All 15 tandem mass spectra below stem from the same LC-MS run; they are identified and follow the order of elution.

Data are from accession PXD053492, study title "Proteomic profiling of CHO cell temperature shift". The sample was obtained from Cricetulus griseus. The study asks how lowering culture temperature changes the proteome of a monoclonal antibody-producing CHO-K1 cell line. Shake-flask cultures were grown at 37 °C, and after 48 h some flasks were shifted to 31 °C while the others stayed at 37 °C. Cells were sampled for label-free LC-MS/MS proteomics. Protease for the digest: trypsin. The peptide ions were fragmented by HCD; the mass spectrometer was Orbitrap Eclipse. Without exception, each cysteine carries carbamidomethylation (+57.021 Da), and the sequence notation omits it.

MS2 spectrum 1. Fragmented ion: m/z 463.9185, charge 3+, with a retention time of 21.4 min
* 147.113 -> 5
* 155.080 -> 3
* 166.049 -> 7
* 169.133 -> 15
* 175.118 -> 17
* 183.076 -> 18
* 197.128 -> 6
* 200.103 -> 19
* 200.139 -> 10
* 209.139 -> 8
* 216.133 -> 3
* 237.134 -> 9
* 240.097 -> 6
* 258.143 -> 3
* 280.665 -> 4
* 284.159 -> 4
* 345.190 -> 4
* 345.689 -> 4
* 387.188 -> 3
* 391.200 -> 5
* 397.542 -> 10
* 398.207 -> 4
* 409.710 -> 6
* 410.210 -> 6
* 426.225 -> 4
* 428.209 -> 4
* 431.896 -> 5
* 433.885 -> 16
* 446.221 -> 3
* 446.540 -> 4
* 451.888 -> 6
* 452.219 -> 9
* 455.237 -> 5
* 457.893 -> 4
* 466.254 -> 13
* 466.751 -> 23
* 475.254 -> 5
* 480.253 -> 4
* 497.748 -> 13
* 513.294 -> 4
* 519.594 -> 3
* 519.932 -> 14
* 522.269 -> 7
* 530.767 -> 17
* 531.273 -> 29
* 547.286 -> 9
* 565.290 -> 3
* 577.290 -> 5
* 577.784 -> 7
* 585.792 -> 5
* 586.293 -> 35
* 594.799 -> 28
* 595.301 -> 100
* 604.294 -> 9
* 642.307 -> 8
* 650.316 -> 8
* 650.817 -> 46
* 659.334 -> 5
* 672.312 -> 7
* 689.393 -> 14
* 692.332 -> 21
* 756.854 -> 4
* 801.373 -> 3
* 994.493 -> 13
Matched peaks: {"175.118": "y1", "200.139": "b2", "397.542": "y11+++", "480.253": "y4", "497.748": "y9++", "547.286": "y10++", "692.332": "y6", "994.493": "y9"}
Peptide candidates:
- AKPVSSKPDSAFR (confidence 90%)

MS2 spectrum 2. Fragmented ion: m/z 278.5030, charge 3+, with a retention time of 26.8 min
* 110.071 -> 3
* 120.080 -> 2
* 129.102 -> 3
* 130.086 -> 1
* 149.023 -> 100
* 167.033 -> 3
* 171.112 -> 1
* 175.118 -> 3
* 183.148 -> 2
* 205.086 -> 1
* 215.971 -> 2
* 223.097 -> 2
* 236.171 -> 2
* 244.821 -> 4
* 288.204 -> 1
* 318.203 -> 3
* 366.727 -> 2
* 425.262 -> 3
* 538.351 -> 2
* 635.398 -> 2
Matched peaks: {"110.071": "imm. H", "171.112": "a2", "175.118": "y1", "244.821": "y6+++", "318.203": "y5++", "366.727": "y6++", "425.262": "y3", "538.351": "y4", "635.398": "y5"}
Peptide candidates:
- TPPIIHR (confidence 90%)

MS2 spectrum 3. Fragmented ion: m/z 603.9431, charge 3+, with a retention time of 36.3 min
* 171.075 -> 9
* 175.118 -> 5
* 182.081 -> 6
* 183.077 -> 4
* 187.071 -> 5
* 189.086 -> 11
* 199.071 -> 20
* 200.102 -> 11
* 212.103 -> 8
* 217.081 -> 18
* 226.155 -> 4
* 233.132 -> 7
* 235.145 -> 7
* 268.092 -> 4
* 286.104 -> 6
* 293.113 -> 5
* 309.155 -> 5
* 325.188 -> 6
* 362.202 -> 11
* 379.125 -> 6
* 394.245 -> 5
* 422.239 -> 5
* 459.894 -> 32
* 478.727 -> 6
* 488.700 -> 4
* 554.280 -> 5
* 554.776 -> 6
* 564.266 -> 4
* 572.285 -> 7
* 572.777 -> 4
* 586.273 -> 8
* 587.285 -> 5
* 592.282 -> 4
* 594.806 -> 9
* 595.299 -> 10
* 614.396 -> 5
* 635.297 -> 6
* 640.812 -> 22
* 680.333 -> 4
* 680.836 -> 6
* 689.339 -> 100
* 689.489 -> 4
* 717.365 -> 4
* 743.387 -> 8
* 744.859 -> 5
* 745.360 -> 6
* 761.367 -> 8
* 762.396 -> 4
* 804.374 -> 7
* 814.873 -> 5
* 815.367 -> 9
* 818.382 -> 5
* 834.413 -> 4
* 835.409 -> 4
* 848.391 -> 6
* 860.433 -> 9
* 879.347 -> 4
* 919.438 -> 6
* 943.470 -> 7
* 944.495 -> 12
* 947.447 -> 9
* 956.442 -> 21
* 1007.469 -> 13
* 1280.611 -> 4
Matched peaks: {"187.071": "DA internal", "189.086": "a2", "199.071": "b2-H2O", "212.103": "PN internal", "217.081": "b2", "286.104": "b3-H2O", "309.155": "PPN internal", "325.188": "PNL internal", "362.202": "y4", "422.239": "PPNL internal", "478.727": "y10++", "564.266": "y6", "592.282": "y12++", "635.297": "y7", "640.812": "y13++", "680.333": "y14-H2O++", "680.836": "y14-NH3++", "689.339": "y14++", "744.859": "y15-H2O++", "745.360": "y15-H2O++ isotope", "956.442": "y10", "1280.611": "y13"}
Peptide candidates:
- ESSEPPNLPSHASDAGSK (confidence 90%)

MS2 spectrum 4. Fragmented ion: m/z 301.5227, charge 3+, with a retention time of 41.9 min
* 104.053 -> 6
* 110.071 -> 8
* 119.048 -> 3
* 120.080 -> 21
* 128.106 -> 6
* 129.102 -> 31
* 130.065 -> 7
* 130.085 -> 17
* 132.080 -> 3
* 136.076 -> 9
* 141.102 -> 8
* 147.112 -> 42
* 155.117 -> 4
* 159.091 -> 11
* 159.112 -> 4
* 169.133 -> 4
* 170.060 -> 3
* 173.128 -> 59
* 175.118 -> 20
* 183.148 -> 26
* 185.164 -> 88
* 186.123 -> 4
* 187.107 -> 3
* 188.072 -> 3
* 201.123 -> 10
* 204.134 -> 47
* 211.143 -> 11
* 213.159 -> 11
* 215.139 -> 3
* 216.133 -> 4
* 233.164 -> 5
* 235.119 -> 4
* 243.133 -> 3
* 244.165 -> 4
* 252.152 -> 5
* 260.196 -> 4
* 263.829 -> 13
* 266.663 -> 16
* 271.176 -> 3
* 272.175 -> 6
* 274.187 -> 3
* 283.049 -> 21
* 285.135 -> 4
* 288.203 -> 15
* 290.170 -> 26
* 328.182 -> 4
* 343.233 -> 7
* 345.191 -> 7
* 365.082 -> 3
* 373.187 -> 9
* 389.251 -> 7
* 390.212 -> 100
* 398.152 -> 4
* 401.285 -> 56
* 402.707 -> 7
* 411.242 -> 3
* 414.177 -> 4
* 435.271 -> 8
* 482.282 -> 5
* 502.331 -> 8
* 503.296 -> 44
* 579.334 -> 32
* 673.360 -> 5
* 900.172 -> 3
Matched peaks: {"110.071": "imm. H", "175.118": "y1", "183.148": "a2", "211.143": "b2", "263.829": "y7+++", "274.187": "y2", "290.170": "y5++", "411.242": "y3", "482.282": "y4", "579.334": "y5"}
Peptide candidates:
- LPLPAHVR (confidence 90%)

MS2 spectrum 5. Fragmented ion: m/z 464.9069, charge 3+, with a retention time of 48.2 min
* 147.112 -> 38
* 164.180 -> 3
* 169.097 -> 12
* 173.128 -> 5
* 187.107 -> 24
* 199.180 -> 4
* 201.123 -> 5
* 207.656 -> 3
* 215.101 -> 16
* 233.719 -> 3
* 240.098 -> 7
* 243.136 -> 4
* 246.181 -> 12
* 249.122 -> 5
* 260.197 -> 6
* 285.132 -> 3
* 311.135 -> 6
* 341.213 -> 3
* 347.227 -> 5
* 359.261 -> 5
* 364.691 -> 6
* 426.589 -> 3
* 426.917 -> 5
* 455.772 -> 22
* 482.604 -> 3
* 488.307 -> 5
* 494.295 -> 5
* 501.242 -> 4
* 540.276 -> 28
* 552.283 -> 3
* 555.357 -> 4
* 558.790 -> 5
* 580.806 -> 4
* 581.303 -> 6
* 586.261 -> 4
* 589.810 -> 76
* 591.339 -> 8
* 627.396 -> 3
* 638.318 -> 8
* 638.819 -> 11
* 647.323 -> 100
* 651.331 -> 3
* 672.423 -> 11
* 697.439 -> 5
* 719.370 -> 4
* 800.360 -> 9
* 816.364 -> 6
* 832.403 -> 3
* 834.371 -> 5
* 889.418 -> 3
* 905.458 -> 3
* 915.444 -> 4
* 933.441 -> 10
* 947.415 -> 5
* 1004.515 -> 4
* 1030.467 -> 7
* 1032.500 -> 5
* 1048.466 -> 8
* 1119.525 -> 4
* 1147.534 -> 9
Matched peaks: {"147.112": "y1", "173.128": "TV-CO internal", "187.107": "a2", "201.123": "TV internal", "215.101": "b2", "246.181": "y2", "249.122": "FT internal", "347.227": "y3", "494.295": "y4", "540.276": "y9++", "580.806": "y10-H2O++", "589.810": "y10++", "638.318": "y11-H2O++", "638.819": "y11-H2O++ isotope", "647.323": "y11++", "1004.515": "y8-H2O", "1147.534": "b10"}
Peptide candidates:
- VDVGRDQEFTVK (confidence 99%)

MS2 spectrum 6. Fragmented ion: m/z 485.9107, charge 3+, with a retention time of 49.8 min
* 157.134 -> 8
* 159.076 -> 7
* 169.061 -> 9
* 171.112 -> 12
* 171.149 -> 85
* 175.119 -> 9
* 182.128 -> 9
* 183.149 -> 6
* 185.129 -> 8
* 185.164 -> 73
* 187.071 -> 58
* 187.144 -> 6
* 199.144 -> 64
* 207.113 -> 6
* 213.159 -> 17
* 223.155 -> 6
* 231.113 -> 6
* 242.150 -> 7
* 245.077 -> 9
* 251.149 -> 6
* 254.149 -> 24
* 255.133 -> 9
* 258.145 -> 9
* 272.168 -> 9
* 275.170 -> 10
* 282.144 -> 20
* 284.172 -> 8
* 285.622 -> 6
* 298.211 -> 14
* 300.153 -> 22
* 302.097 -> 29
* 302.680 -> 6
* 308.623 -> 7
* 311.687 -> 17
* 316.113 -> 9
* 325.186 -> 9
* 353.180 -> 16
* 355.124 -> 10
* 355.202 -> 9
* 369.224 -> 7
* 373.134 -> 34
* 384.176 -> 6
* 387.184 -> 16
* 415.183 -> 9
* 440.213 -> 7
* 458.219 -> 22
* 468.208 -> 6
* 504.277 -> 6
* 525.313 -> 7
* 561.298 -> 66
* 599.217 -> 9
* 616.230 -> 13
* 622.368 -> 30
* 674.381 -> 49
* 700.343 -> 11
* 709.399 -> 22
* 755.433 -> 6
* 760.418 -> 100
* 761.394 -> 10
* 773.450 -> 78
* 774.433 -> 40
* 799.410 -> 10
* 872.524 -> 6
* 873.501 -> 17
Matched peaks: {"169.061": "b2-NH3", "284.172": "y2", "311.687": "y5++", "355.202": "y6++", "525.313": "y4", "622.368": "y5", "709.399": "y6"}
Peptide candidates:
- QGEM[+15.9949]ATISPLQHK (confidence 90%)

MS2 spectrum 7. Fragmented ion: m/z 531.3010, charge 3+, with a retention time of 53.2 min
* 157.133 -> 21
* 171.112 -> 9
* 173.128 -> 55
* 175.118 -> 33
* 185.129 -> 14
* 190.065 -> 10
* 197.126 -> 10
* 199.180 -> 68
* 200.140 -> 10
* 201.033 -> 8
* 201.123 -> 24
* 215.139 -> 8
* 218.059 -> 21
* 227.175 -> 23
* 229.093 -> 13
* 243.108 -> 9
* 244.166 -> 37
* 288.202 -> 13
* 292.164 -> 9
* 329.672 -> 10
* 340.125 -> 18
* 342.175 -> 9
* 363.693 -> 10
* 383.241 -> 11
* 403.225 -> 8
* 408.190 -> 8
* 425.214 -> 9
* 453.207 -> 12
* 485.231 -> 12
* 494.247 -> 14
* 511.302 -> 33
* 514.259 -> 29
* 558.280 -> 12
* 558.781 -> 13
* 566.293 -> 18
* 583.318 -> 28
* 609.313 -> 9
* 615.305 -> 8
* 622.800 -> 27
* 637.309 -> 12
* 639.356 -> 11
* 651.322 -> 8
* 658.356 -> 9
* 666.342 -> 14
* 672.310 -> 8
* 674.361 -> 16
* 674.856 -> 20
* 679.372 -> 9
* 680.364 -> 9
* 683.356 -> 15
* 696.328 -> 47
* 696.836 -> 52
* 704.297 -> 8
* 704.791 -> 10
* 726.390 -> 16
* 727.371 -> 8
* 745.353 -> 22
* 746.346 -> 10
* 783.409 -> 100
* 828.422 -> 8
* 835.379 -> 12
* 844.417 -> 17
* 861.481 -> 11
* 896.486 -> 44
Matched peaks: {"199.180": "a2", "227.175": "b2", "342.175": "NNL internal", "363.693": "y7++", "383.241": "y3", "511.302": "y5", "566.293": "b5-NH3", "583.318": "b5", "639.356": "y6", "674.361": "y13-H2O++", "674.856": "y13-NH3++", "679.372": "b6-NH3", "683.356": "y13++", "726.390": "y7", "783.409": "y8", "896.486": "y9"}
Peptide candidates:
- ILQNNLLGSQGAHVK (confidence 99%)

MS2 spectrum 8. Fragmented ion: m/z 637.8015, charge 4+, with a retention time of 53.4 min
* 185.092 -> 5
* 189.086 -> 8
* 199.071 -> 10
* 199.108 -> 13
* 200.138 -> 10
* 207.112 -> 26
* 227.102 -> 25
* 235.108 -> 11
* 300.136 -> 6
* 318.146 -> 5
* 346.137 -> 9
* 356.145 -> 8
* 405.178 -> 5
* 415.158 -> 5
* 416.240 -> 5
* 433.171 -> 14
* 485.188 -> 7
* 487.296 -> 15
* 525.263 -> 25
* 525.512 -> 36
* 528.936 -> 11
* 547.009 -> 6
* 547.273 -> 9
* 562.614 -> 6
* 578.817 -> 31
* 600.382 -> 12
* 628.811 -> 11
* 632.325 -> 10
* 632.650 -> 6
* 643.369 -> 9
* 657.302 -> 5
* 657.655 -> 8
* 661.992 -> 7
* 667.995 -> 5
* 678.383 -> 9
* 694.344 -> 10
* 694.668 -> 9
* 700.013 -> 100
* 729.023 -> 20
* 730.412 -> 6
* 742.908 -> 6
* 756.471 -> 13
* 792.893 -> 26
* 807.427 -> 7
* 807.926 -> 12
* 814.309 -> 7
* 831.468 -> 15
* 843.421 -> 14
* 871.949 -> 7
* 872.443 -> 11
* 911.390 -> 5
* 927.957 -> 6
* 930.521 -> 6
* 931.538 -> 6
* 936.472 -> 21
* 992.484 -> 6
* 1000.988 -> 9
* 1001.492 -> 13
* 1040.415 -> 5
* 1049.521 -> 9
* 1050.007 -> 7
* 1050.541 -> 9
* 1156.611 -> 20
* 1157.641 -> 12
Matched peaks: {"185.092": "SP internal", "189.086": "a2", "199.071": "b2-H2O", "199.108": "PE-CO internal", "200.138": "AK internal", "207.112": "SF-CO internal", "227.102": "PE internal", "235.108": "SF internal", "346.137": "b3-H2O", "356.145": "PEE internal", "416.240": "y8++", "433.171": "b4-H2O", "485.188": "PEEE internal", "578.817": "y11++", "678.383": "y13++", "700.013": "y19+++", "729.023": "y20+++", "730.412": "y7", "742.908": "y14++", "807.427": "y15++", "807.926": "y15++ isotope", "831.468": "y8", "871.949": "y16++", "872.443": "y16++ isotope", "927.957": "y17-NH3++", "930.521": "y9", "936.472": "y17++", "992.484": "y18-NH3++", "1000.988": "y18++", "1001.492": "y18++ isotope", "1049.521": "y19++", "1156.611": "y11"}
Peptide candidates:
- ESFSPEEEEEAKPEVTSVRPGSK (confidence 99%)

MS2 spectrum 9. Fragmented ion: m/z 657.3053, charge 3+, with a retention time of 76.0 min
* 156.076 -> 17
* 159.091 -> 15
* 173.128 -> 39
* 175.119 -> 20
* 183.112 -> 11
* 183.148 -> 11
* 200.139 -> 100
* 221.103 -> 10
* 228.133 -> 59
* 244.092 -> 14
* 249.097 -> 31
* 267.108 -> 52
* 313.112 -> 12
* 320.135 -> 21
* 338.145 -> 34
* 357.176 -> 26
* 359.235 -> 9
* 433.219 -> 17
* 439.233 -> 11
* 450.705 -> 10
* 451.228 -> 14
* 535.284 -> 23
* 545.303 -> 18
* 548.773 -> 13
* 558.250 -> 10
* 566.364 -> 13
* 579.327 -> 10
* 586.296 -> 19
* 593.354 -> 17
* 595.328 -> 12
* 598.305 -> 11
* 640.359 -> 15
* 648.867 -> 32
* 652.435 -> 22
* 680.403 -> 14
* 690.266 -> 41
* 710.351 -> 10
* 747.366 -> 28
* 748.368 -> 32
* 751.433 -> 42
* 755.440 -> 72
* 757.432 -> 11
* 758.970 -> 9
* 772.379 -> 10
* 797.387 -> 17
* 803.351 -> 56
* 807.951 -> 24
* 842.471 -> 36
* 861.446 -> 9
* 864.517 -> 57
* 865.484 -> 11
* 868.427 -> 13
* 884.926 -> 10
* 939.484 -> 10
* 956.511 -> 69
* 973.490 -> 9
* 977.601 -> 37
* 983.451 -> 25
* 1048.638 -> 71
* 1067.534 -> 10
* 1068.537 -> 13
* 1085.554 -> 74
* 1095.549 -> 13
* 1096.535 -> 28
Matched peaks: {"159.091": "imm. W", "175.119": "y1", "313.112": "b4-H2O", "548.773": "y10++", "595.328": "y5", "598.305": "y11++", "710.351": "y6", "797.387": "y7", "868.427": "y8", "983.451": "y9", "1096.535": "y10"}
Peptide candidates:
- ESGGEEWVLDASDSPVHR (confidence 90%)
Looks chimeric with: NLENSPLGEALR (2+, m/z 656.84): b2 228.133, b3 357.176, y5 545.303, b5 558.250, y7 755.440, y8 842.471, y9 956.511, y10 1085.554

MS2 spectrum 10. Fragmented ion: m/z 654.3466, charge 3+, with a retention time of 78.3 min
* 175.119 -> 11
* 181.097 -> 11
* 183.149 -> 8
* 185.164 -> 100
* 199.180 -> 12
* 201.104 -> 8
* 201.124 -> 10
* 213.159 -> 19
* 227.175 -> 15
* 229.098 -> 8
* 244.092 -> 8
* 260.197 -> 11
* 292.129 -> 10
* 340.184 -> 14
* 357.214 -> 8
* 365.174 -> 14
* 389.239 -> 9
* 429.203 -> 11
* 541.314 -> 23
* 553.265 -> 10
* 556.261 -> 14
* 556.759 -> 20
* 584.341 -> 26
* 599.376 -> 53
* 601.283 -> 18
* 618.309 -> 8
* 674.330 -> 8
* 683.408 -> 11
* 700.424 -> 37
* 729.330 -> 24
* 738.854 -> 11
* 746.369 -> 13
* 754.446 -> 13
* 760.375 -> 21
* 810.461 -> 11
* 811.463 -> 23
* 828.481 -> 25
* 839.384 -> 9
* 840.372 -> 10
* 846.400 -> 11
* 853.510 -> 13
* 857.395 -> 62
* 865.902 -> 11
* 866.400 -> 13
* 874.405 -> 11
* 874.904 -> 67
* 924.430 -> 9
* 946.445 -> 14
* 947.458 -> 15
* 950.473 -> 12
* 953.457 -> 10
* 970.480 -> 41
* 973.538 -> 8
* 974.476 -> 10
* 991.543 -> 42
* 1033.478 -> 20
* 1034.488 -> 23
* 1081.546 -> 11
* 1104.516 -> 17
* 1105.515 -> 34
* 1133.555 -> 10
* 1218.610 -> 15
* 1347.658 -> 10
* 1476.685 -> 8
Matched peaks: {"260.197": "y2", "340.184": "b3-NH3", "357.214": "b3", "365.174": "b6++", "389.239": "y3", "429.203": "b7++", "599.376": "y5", "601.283": "b5", "700.424": "y6", "811.463": "y7-NH3", "828.481": "y7", "839.384": "b7-H2O", "840.372": "b7-NH3", "857.395": "b7", "953.457": "b8-NH3", "970.480": "b8", "973.538": "y8-H2O", "991.543": "y8", "1133.555": "b9"}
Peptide candidates:
- KLDEDQQLYQTPLELK (confidence 99%)

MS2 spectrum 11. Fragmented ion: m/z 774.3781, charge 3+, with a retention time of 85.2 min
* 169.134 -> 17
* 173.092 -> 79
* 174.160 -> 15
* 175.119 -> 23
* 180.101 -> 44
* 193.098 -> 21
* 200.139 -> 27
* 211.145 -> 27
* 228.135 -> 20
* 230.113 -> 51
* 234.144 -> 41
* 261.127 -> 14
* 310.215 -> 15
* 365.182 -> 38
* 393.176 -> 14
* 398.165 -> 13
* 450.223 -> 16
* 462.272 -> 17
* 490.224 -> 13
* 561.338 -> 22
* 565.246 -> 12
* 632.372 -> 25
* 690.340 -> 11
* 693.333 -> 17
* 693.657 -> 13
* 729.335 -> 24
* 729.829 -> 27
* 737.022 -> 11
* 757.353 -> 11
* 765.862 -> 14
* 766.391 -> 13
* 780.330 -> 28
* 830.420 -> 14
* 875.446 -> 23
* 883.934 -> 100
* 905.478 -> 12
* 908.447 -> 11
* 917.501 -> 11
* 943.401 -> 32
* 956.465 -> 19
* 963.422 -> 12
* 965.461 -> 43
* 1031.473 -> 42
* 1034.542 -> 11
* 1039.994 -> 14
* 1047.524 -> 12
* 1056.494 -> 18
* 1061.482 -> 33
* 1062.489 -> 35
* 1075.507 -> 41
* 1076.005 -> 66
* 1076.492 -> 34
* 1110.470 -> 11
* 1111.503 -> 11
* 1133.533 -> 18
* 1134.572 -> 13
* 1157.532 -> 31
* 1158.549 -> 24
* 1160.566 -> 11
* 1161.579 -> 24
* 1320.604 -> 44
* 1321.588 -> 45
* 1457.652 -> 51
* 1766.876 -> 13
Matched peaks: {"175.119": "y1", "365.182": "b6-NH3++", "462.272": "y4", "561.338": "y5", "632.372": "y6", "780.330": "b14-NH3++", "917.501": "y9", "1061.482": "b9", "1062.489": "b9 isotope", "1160.566": "b10", "1161.579": "y11"}
Peptide candidates:
- VIDRFDEGEVEDGDLAVSSIR (confidence 90%)

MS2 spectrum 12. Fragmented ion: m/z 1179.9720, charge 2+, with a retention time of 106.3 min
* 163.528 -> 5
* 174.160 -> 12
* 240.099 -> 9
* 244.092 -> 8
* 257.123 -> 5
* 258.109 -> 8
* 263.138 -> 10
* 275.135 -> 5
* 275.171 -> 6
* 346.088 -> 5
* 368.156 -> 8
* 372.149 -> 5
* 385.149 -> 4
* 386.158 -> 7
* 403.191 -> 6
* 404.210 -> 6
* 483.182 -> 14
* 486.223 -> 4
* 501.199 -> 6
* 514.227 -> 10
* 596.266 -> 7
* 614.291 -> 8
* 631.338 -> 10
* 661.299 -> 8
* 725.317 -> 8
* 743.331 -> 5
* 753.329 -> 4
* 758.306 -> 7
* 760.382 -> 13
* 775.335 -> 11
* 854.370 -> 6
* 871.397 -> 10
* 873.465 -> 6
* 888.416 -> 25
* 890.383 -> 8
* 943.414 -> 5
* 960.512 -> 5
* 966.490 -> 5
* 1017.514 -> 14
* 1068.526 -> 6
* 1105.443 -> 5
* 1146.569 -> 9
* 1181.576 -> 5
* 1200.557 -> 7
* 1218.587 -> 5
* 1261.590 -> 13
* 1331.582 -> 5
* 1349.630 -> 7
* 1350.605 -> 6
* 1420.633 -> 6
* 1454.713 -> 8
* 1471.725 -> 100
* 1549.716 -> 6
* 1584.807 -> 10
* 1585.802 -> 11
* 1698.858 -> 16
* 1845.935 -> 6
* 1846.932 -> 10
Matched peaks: {"240.099": "b2-H2O", "258.109": "b2", "263.138": "y2", "346.088": "DDD internal", "368.156": "b3-H2O", "372.149": "QQD internal", "483.182": "b4-H2O", "486.223": "QDLE internal", "501.199": "b4", "596.266": "b5-H2O", "725.317": "b6-H2O", "743.331": "b6", "775.335": "b13++", "890.383": "b7", "943.414": "b8-H2O", "1200.557": "b10-H2O", "1218.587": "b10", "1331.582": "b11-H2O", "1349.630": "b11", "1420.633": "b12"}
Peptide candidates:
- EQQDLEFAKEMAEDDDDSFP (confidence 90%)
Looks chimeric with: AADQQFNLPIDEGSLENLEQK (2+, m/z 1180.07): y2 275.171, b5 514.227, y5 631.338, b6 661.299, y6 760.382, y7 873.465, y10 1146.569, y11 1261.590, y13 1471.725, y14 1584.807, y15 1698.858, y16 1845.935

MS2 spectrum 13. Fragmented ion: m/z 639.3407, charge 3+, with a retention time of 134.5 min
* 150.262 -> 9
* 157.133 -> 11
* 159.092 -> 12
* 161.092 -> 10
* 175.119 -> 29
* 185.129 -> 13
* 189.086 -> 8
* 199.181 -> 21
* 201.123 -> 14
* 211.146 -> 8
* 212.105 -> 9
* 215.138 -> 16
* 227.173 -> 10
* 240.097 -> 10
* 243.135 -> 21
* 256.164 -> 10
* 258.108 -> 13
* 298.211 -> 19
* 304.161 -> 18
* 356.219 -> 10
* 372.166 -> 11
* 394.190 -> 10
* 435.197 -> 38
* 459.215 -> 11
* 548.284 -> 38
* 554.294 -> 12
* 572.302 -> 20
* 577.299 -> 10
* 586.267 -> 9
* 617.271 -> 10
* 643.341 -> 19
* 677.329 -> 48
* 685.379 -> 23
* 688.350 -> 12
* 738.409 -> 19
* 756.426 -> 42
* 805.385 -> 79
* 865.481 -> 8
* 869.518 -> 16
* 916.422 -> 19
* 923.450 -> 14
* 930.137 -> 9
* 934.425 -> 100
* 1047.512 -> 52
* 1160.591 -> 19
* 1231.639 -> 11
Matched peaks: {"157.133": "AL-CO internal", "161.092": "a2", "175.119": "y1", "185.129": "AL internal", "189.086": "b2", "199.181": "LL-CO internal", "215.138": "LE-CO internal", "227.173": "LL internal", "240.097": "EQ-H2O internal", "243.135": "LE internal", "256.164": "AAL internal", "258.108": "EQ internal", "298.211": "ALL internal", "304.161": "y2", "356.219": "LLE internal", "394.190": "y6-H2O++", "435.197": "y3", "459.215": "b5", "548.284": "y4", "554.294": "b6-H2O", "572.302": "b6", "677.329": "y5", "685.379": "b7", "738.409": "b8-H2O", "756.426": "b8", "805.385": "y6", "869.518": "b9", "916.422": "y7-H2O", "934.425": "y7", "1047.512": "y8", "1160.591": "y9", "1231.639": "y10"}
Peptide candidates:
- TSQAALLALLEQELMER (confidence 99%)

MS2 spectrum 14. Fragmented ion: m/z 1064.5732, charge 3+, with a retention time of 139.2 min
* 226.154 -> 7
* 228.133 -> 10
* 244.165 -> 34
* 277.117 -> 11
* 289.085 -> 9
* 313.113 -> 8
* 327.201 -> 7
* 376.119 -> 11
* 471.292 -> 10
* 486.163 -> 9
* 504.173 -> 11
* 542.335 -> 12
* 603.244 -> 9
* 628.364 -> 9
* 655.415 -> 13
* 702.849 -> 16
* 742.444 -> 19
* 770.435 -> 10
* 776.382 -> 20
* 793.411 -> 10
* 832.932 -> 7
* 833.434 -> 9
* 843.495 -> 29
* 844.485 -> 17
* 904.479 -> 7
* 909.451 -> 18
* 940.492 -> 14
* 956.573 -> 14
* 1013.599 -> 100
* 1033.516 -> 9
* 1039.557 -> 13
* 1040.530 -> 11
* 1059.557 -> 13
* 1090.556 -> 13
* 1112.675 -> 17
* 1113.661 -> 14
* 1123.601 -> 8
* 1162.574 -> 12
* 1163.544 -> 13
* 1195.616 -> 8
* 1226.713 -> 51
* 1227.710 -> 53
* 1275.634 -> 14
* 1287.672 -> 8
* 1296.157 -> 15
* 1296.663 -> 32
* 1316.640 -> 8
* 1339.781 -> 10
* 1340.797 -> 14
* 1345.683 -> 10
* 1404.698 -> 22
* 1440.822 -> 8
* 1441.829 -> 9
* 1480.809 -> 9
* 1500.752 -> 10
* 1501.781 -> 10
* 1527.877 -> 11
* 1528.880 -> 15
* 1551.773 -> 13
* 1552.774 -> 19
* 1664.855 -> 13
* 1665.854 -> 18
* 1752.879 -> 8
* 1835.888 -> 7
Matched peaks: {"226.154": "y2-H2O", "228.133": "IN internal", "244.165": "y2", "277.117": "EF internal", "327.201": "INV internal", "471.292": "y4", "542.335": "y5", "628.364": "b6", "655.415": "y6", "702.849": "b12++", "742.444": "y7", "776.382": "b13++", "832.932": "b14++", "833.434": "b14++ isotope", "843.495": "y8", "904.479": "b8", "956.573": "y9", "1013.599": "y10", "1033.516": "b9", "1040.530": "b18++", "1112.675": "y11", "1162.574": "b10", "1226.713": "y12", "1227.710": "y12 isotope", "1275.634": "b11", "1339.781": "y13", "1404.698": "b12", "1440.822": "y14", "1441.829": "y14 isotope", "1527.877": "y15", "1528.880": "y15 isotope", "1551.773": "b13", "1552.774": "b13 isotope", "1664.855": "b14", "1665.854": "b14 isotope", "1835.888": "b16-NH3"}
Peptide candidates:
- IKGLTDEFEELEFLSTINVGLTSIANLPK (confidence 99%)

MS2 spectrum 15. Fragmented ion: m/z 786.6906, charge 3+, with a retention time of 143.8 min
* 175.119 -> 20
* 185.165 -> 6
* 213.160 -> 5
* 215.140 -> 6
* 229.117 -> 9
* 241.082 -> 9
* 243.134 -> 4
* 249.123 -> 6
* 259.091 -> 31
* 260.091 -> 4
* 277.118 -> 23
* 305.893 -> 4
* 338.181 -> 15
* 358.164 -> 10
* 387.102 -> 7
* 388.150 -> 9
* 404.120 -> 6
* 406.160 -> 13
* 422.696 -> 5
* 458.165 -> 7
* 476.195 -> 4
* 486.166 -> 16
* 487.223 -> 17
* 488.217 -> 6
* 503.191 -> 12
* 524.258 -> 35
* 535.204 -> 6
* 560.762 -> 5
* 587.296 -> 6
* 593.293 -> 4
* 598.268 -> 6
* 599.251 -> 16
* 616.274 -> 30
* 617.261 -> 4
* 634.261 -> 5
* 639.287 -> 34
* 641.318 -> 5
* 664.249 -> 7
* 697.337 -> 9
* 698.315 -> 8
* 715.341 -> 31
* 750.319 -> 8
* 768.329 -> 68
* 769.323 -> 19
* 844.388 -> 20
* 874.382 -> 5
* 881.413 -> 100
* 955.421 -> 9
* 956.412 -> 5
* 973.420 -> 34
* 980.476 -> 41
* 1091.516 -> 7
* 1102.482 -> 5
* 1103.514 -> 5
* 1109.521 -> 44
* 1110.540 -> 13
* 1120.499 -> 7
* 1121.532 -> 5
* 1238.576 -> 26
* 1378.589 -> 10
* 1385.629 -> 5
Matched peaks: {"175.119": "y1", "185.165": "VL-CO internal", "213.160": "VL internal", "215.140": "IE-CO internal", "229.117": "VE internal", "241.082": "EE-H2O internal", "243.134": "IE internal", "249.123": "EF-CO internal", "259.091": "EE internal", "277.118": "EF internal", "338.181": "y2", "387.102": "b3-NH3", "388.150": "EEF-H2O internal", "404.120": "b3", "406.160": "EEF internal", "486.166": "b4-NH3", "488.217": "CDVL internal", "503.191": "b4", "524.258": "y3", "535.204": "EEFE internal", "598.268": "b5-H2O", "599.251": "b5-NH3", "616.274": "b5", "639.287": "y4", "697.337": "b6-H2O", "698.315": "b6-NH3", "715.341": "b6", "750.319": "y5-H2O", "768.329": "y5", "844.388": "b7", "881.413": "y6", "955.421": "b8-H2O", "956.412": "b8-NH3", "973.420": "b8", "980.476": "y7", "1091.516": "y8-H2O", "1102.482": "b9-H2O", "1109.521": "y8", "1120.499": "b9", "1238.576": "y9", "1378.589": "b11", "1385.629": "y10"}
Peptide candidates:
- QCDVLVEEFEEVIEDWYR (confidence 99%)